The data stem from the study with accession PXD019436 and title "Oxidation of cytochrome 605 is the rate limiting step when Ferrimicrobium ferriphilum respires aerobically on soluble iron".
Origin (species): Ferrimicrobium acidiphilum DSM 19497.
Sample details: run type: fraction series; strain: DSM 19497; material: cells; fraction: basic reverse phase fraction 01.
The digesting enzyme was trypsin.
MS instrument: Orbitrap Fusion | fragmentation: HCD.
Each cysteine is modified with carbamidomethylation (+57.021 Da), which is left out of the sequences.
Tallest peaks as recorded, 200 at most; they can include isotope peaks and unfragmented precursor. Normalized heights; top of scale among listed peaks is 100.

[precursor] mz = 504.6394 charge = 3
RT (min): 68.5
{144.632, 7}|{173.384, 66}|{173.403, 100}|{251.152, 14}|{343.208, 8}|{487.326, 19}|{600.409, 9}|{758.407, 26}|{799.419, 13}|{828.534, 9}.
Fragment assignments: 487.326: y4, 600.409: y5 +I, 828.534: y7 +DI, 799.419: b7
Peptide: VKEDVIDIILNLK (prob. 90%)
PTMs: none
Explained intensity: 18%
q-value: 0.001
Residues the ladder does not order: V1-I6, L10-K13